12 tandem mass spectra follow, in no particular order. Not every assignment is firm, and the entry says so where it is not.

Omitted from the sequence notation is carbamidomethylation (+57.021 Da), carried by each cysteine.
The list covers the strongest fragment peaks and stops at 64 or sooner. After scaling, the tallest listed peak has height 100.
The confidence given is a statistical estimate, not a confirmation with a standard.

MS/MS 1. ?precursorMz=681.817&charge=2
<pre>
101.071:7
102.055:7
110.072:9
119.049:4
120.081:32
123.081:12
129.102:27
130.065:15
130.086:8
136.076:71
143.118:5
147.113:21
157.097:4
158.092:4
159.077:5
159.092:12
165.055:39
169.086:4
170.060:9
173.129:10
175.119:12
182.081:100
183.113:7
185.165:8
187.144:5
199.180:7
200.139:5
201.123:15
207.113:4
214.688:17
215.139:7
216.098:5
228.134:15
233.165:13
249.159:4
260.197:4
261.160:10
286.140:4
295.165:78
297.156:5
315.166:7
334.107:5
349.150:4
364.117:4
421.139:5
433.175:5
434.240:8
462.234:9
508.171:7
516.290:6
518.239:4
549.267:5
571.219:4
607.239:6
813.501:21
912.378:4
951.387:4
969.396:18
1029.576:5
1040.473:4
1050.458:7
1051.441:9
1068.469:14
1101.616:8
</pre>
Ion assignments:
y1	182.081
y2	295.165
b2	201.123
b3	315.166
b4	462.234
b5	549.267
b8	912.378
b9	969.396
b10	1068.469
b2-H2O	183.113
b3-H2O	297.156
b9-H2O	951.387
b10-H2O	1050.458
b10-NH3	1051.441
a2	173.129
a4	434.240
a10	1040.473
int(GV-CO)	129.102
int(GV)	157.097
int(EGV)	286.140
int(M[+15.9949]EG)	334.107
int(SNF)	349.150
int(SM[+15.9949]E)	364.117
int(SM[+15.9949]EG)	421.139
int(M[+15.9949]EGV)	433.175
Imm-E	102.055
Imm-F	120.081
Imm-Y	136.076
Top hit: LSNFSSM[+15.9949]EGVLY
Certainty: 99%
Modifications: oxidation on M7 | Monoisotopic mass: 1361.6173 Da | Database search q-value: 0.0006 | Cleavage: one end was not made by the enzyme | Stretches of unproven order: L1-S2, S6-E8

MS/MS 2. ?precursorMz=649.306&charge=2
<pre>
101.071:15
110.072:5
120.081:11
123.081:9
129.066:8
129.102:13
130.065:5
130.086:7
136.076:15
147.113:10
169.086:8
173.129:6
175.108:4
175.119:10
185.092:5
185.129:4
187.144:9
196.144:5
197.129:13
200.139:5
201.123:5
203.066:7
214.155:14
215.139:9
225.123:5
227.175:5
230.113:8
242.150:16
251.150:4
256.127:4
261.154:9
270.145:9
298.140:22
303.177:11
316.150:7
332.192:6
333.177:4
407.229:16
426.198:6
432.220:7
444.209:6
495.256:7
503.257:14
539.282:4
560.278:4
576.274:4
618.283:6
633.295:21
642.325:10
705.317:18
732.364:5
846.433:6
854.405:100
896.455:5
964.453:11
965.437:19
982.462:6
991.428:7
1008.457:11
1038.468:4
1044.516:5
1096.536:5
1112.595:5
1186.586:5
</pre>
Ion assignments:
y1	147.113
y2	261.154
y3	332.192
y4	495.256
y5	642.325
y7	854.405
y8	982.462
b2	203.066
b3	316.150
b4	444.209
y1-H2O	129.102
y1-NH3	130.086
y8-H2O	964.453
y8-NH3	965.437
b3-H2O	298.140
b4-H2O	426.198
int(SI-CO)	173.129
int(SI)	201.123
int(IQ-CO)	214.155
int(IQ)	242.150
Imm-Q	101.071
Imm-F	120.081
Imm-Y	136.076
Top hit: N[+0.9840]SIQPDFYANK
Certainty: 98%
Modifications: deamidation on N1 | Monoisotopic mass: 1296.5986 Da | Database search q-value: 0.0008 | Stretches of unproven order: N1-S2, P5-D6

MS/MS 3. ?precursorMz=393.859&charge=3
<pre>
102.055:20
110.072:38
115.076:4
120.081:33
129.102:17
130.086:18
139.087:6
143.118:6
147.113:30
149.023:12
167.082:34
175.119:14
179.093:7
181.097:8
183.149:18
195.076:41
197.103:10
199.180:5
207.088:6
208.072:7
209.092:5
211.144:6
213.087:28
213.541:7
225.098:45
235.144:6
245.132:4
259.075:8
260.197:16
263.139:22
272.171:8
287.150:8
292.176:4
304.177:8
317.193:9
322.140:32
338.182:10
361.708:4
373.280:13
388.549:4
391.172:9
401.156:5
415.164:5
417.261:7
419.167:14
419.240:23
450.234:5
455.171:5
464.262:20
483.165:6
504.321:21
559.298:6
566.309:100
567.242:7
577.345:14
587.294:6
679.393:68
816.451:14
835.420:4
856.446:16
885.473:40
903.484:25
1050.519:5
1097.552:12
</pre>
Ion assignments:
y2	263.139
y3	419.240
y4	566.309
y5	679.393
y6	816.451
y7	903.484
y8	1050.519
y7-H2O	885.473
b2-CH4SO	213.087
b2-H2O	259.075
b4-H2O	483.165
a1	102.055
int(SHI)	338.182
int(IFR)	417.261
Imm-H	110.072
Imm-F	120.081
Top hit: EM[+15.9949]SHIFRPF
Certainty: 99%
Modifications: oxidation on M2 | Monoisotopic mass: 1178.5543 Da | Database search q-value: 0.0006 | Cleavage: one end was not made by the enzyme | Stretches of unproven order: P8-F9

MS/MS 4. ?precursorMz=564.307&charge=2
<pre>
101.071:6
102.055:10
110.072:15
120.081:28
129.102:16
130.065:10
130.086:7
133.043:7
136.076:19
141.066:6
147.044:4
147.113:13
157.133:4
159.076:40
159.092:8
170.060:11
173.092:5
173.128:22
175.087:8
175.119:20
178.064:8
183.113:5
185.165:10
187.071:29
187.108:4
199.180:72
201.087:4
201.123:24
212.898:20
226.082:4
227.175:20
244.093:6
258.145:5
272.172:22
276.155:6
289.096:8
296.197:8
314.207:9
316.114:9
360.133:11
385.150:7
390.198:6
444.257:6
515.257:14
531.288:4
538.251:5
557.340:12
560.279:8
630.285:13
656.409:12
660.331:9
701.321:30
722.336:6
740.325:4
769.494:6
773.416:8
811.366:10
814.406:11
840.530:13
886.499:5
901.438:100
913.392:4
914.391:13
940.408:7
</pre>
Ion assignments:
y1	175.119
y2	272.172
y4	515.257
y5	630.285
y6	701.321
y7	814.406
y8	901.438
b2	227.175
b3	314.207
b3-H2O	296.197
a2	199.180
Imm-E	102.055
Top hit: LISLAN[+0.9840]NEPR
Certainty: 98%
Modifications: deamidation on N6 | Monoisotopic mass: 1126.5982 Da | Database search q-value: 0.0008 | Stretches of unproven order: N7-E8

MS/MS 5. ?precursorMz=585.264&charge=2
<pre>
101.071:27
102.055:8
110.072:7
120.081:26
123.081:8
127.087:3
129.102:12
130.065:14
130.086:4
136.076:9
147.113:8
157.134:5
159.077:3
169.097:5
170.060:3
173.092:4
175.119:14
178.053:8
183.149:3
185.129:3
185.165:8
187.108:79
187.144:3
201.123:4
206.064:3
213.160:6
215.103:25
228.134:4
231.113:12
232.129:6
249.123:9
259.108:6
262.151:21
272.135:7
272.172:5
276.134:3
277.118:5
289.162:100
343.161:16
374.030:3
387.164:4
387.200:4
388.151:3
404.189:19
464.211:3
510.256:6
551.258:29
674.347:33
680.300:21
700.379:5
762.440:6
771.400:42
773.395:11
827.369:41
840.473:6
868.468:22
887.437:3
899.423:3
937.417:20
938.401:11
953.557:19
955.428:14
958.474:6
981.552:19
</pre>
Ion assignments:
y1	175.119
y2	289.162
y3	404.189
y4	551.258
y4++	276.134
y5	680.300
y6	827.369
y7	955.428
b2	215.103
b3	343.161
y2-NH3	272.135
y3-NH3	387.164
y7-H2O	937.417
y7-NH3	938.401
a2	187.108
int(VQ)	228.134
int(FE-CO)	249.123
int(FE-H2O)	259.108
int(FE)	277.118
Imm-Q	101.071
Imm-E	102.055
Imm-F	120.081
Top hit: DVQFEFN[+0.9840]NR
Certainty: 99%
Modifications: deamidation on N7 | Monoisotopic mass: 1168.5149 Da | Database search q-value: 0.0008 | Stretches of unproven order: D1-V2

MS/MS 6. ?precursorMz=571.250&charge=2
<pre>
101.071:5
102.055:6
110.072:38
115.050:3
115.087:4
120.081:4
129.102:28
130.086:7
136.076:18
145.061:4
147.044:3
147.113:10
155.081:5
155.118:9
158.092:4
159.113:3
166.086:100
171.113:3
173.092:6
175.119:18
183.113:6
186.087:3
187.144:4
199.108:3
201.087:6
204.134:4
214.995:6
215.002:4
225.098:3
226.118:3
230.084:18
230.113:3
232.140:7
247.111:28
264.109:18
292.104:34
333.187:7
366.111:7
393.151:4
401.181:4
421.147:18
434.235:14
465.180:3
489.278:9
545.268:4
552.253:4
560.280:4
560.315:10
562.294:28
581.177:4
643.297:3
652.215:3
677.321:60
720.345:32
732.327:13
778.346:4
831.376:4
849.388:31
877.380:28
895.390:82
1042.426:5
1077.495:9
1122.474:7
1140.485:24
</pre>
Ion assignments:
y1	175.119
y2	232.140
y3	333.187
y4	434.235
y5	562.294
y6	677.321
y7	895.390
y8	1042.426
b2	247.111
b3	465.180
y1-NH3	158.092
y5-NH3	545.268
y7-H2O	877.380
b2-CH4SO	183.113
b3-CH4SO	401.181
Imm-Q	101.071
Top hit: VM[+15.9949]W[+31.9898]DQTTGR
Certainty: 90%
Modifications: oxidation on M2 and dioxidation on W3 | Monoisotopic mass: 1140.4870 Da | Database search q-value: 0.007 | Stretches of unproven order: none

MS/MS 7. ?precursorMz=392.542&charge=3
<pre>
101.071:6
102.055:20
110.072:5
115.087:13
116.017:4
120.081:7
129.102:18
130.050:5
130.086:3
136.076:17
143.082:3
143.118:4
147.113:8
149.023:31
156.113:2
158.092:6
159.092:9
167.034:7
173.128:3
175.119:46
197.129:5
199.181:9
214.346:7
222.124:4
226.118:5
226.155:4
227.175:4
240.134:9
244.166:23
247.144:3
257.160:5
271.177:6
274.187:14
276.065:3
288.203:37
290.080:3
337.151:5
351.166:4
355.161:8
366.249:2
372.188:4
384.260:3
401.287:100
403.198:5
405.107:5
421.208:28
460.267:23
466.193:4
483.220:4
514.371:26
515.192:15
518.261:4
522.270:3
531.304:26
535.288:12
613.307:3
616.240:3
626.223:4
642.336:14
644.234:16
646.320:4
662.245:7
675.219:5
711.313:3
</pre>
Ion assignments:
y1	175.119
y2	288.203
y3	401.287
y4	514.371
b5	662.245
y1-NH3	158.092
y2-NH3	271.177
y3-NH3	384.260
b2-H2O	240.134
b3-H2O	355.161
b4-H2O	515.192
b5-H2O	644.234
a1	102.055
int(IL-CO)	199.181
int(IL)	227.175
int(DC)	276.065
int(CE)	290.080
int(DCE)	405.107
Top hit: Q[+0.9840]KDCEILIR
Certainty: 85%
Modifications: deamidation on Q1 | Monoisotopic mass: 1174.6016 Da | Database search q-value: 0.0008 | Stretches of unproven order: Q1-E5

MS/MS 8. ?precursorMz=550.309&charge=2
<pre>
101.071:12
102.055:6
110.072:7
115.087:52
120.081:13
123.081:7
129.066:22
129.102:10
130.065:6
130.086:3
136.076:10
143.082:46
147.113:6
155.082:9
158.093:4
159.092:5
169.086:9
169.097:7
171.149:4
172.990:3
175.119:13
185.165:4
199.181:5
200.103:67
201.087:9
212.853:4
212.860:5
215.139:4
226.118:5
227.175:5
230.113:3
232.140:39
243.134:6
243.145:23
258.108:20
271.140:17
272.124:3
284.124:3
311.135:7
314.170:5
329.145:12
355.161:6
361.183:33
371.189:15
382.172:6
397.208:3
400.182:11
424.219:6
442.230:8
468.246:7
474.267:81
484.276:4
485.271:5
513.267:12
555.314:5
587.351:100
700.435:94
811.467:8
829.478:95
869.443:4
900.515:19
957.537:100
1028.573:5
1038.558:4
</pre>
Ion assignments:
y1	175.119
y2	232.140
y3	361.183
y4	474.267
y5	587.351
y6	700.435
y7	829.478
y8	900.515
y9	957.537
y10	1028.573
b2	143.082
b3	200.103
b4	271.140
b5	400.182
b6	513.267
y1-NH3	158.093
y7-H2O	811.467
b5-H2O	382.172
a2	115.087
a4	243.145
a6	485.271
int(AG-CO)	101.071
int(AG)	129.066
int(LL-CO)	199.181
int(AE)	201.087
int(EL-CO)	215.139
int(LL)	227.175
int(EL)	243.134
int(GAE)	258.108
int(AEL)	314.170
int(AGAE)	329.145
Imm-E	102.055
Top hit: AAGAELLLEGR
Certainty: 75%

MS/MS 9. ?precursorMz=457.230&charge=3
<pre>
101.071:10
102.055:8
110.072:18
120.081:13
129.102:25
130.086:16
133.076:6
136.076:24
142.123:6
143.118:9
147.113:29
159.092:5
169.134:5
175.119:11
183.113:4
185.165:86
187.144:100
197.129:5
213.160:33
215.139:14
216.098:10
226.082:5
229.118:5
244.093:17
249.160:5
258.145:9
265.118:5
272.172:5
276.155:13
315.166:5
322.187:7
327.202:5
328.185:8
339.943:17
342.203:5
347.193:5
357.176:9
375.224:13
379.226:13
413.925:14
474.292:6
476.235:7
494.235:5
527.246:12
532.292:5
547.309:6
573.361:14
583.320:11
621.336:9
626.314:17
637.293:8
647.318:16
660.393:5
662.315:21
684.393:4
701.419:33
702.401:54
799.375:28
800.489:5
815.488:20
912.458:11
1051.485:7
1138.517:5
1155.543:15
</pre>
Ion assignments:
y1	147.113
y2	276.155
y3	347.193
y4	476.235
y5	662.315
y6	799.375
y7	912.458
y9	1155.543
b2	215.139
y1-H2O	129.102
y1-NH3	130.086
y2-H2O	258.145
y9-NH3	1138.517
b2-H2O	197.129
a2	187.144
int(INE)	357.176
int(NEIH)	494.235
Imm-E	102.055
Imm-H	110.072
Imm-W	159.092
Top hit: TINEIHWEAEK
Certainty: 75%

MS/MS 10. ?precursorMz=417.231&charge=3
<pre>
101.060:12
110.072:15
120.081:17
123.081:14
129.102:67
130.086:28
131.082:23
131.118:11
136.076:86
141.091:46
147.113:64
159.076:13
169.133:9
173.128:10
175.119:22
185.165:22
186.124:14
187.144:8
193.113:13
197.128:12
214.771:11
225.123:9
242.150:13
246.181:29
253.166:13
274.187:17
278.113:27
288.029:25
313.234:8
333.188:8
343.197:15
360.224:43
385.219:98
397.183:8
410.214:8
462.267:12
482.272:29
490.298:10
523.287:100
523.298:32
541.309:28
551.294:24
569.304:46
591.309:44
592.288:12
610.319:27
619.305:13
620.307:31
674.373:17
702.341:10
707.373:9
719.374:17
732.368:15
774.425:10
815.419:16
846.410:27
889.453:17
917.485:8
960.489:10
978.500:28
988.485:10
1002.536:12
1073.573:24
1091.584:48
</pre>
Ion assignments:
y1	147.113
y2	246.181
y3	360.224
y4	523.287
y5	610.319
y6	707.373
y8	978.500
y9	1091.584
b9++	551.294
y1-H2O	129.102
y1-NH3	130.086
y3-NH3	343.197
y8-H2O	960.489
y9-H2O	1073.573
b2-NH3	253.166
int(IRD)	385.219
int(IRDP)	482.272
Imm-Y	136.076
Top hit: RIRDPSYNVK picked at isotope +2
Certainty: 90%
Modifications: none | Monoisotopic mass: 1246.6782 Da | Stretches of unproven order: R3-D4

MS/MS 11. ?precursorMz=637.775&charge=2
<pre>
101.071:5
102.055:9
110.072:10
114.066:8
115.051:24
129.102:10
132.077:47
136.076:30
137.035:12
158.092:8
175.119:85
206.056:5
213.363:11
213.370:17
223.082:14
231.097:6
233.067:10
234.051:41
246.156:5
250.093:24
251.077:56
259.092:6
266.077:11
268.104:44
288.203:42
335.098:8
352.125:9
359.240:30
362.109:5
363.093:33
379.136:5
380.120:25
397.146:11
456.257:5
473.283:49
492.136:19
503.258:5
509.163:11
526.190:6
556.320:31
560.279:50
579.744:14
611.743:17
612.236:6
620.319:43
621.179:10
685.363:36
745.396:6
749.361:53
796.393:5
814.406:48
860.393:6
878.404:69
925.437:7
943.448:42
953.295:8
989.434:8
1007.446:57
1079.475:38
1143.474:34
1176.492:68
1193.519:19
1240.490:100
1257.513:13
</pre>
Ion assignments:
y1	175.119
y2	288.203
y3	359.240
y4	473.283
y5	620.319
y6	749.361
y7	878.404
y8	1007.446
b2	268.104
b3	397.146
b4	526.190
y1-NH3	158.092
y4-NH3	456.257
y5-CH4SO	556.320
y6-CH4SO	685.363
y7-CH4SO	814.406
y7-H2O	860.393
y8-CH4SO	943.448
y8-H2O	989.434
y9-NH3	1143.474
b2-H2O	250.093
b2-NH3	251.077
b3-H2O	379.136
b3-NH3	380.120
b4-NH3	509.163
int(EE-CO)	231.097
int(EE)	259.092
Imm-E	102.055
Imm-H	110.072
Top hit: NH[+15.9949]EEEM[+15.9949]NALR
Certainty: 75%

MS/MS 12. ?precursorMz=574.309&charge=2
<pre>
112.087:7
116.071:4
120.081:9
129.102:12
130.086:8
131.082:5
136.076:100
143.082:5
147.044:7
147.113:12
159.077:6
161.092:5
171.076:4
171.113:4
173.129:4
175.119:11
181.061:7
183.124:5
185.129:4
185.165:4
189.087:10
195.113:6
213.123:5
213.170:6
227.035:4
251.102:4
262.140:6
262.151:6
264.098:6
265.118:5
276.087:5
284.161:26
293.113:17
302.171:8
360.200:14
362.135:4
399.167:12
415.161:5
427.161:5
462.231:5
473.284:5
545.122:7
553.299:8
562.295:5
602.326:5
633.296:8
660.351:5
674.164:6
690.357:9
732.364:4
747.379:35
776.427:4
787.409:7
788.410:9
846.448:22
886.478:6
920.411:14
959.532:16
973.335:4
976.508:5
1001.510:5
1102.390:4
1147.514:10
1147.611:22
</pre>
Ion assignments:
y1	147.113
y5	553.299
y6	690.357
y7	747.379
y8	846.448
y9	959.532
b2	189.087
b3	302.171
b10	1001.510
y1-H2O	129.102
y1-NH3	130.086
b2-H2O	171.076
b3-H2O	284.161
a2	161.092
precursor	1147.611
Imm-F	120.081
Top hit: STLVGHGTFTK
Certainty: 75%

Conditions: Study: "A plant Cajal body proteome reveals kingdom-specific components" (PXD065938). Organism of origin: Nicotiana benthamiana. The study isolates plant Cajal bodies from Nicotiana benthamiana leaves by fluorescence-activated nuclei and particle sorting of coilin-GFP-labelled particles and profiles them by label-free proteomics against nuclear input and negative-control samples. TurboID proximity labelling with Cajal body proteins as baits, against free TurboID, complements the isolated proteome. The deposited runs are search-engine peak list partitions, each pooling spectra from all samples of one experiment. Protein digestion was performed with trypsin. The peak lists were processed by MaxQuant, which moves fragments of known charge to their 1+ m/z.